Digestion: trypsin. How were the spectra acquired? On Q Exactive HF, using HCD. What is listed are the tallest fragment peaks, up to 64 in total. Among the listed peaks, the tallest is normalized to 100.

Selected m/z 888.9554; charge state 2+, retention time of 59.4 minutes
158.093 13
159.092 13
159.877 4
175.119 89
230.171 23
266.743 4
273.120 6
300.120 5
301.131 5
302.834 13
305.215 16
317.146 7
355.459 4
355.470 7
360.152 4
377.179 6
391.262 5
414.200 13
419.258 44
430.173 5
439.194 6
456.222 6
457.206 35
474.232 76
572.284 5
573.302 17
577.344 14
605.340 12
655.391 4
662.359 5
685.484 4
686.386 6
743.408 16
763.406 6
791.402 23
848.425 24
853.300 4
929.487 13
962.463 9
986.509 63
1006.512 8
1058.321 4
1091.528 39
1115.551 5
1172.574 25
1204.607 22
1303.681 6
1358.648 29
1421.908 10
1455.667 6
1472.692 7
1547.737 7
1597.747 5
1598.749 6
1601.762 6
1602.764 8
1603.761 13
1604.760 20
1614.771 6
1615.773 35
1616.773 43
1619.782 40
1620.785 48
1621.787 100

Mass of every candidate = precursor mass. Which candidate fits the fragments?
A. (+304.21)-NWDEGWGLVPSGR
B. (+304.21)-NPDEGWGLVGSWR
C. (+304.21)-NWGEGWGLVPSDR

(+304.21)-NWGEGWGLVPSDR, listed as C. b and y ions matched to peaks: 6 for A, 4 for B and 19 for C.

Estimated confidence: almost certain, 99%
Explained peaks: 175.119 = y1 +R | 377.179 = y3 +SD | 474.232 = y4 +P | 573.302 = y5 +V | 686.386 = y6 +L | 743.408 = y7 +G | 929.487 = y8 +W | 986.509 = y9 +G | 1115.551 = y10 +E | 1172.574 = y11 +G | 1358.648 = y12 +W | 419.258 = b1 +(+304.21)-N | 605.340 = b2 +W | 662.359 = b3 +G | 791.402 = b4 +E | 848.425 = b5 +G | 1091.528 = b7 +WG | 1204.607 = b8 +L | 1303.681 = b9 +V | 158.093 = y1-NH3 | 273.120 = y2-NH3 | 360.152 = y3-NH3 | 456.222 = y4-H2O | 457.206 = y4-NH3 | 391.262 = a1 | 577.344 = a2 | 763.406 = a4 | 300.120 = int PSD | 301.131 = int GWG | 430.173 = int WGEG | 159.092 = W immonium | 305.215 = tag ion